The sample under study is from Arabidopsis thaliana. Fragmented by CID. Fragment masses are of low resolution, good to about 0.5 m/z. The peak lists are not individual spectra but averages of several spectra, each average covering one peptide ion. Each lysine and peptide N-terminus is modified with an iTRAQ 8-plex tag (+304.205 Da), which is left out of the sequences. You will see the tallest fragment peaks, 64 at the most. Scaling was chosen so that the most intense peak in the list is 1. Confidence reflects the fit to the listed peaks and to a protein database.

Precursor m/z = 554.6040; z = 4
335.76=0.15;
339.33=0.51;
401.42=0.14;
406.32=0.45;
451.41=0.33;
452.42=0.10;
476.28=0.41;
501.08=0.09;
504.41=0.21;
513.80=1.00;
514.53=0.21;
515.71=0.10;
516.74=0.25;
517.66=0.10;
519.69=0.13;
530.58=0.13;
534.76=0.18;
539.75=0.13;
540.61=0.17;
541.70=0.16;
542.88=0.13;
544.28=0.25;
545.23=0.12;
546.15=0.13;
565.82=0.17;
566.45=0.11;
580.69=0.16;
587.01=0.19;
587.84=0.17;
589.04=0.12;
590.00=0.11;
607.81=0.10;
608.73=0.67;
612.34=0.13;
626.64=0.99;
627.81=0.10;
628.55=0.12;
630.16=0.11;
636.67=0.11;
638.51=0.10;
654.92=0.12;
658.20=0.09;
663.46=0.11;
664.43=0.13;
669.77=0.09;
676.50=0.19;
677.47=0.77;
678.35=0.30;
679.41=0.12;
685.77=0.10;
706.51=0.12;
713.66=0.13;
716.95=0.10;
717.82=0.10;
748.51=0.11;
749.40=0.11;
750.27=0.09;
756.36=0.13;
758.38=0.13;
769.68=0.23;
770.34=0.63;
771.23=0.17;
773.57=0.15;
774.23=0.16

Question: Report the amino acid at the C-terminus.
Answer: Lysine, written K.

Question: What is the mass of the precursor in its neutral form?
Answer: From (m/z − 1.00728) × 4 we get 2214.387 Da.

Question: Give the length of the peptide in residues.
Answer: 11 residues.

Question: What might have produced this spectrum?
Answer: {"EHVIKPIIPEK": "98%"}

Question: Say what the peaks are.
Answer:
| m/z | ion |
|---|---|
| 451.41 | y1 |
| 677.47 | y3 |
| 339.33 | y3^2 |
| 501.08 | y6^2 |
| 608.73 | b5^2 |
| 713.66 | b7^2 |
| 476.28 | b7^3 |
| 770.34 | b8^2 |
| 513.80 | b8^3 |
| 406.32 | a1 or b5^3 |
| 773.57 | y8^2 or y4-NH3 |
| 678.35 | y3 13C |